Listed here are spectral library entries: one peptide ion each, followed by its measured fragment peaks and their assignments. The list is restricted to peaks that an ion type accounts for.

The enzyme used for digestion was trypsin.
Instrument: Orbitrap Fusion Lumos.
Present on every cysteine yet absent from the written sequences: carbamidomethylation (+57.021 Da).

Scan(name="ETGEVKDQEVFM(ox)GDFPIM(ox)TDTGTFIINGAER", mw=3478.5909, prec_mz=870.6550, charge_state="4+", peak_mz=[175.1190, 249.0904, 304.1612, 320.0909, 358.1794, 432.2201, 467.1598, 546.2631, 549.2592, 574.2538, 659.3472, 675.3011, 772.4310, 782.3351, 791.3406, 855.8698, 864.8745, 865.3763, 867.4306, 867.9323, 876.4354, 919.4999, 998.4448, 1016.4524, 1020.5474, 1077.5692, 1097.5099, 1115.5212, 1178.6158, 1244.5841, 1293.6459, 1376.6803, 1394.6914, 1728.7401], RelativeIntensity=[14, 7, 6, 12, 19, 25, 15, 57, 8, 17, 100, 7, 73, 9, 12, 7, 9, 12, 12, 15, 11, 45, 6, 12, 18, 39, 9, 26, 23, 7, 10, 11, 13, 13], assignment=["y1", "M(ox)T internal", "y2", "M(ox)GD internal", "PIM(ox) internal", "y4", "FM(ox)GD internal", "y5", "b10-H2O 2+", "PIM(ox)TD internal", "y6", "PIM(ox)TDT internal", "y7", "b14-H2O 2+", "b14 2+", "b15-H2O 2+", "b15 2+", "b15 2+ isotope", "y16-H2O 2+", "y16-H2O 2+ isotope", "y16 2+", "y8", "b9-H2O", "b9", "y9", "y10", "b10-H2O", "b10", "y11", "b11-H2O", "y12", "y13-H2O", "y13", "b15"])
Confidence: confident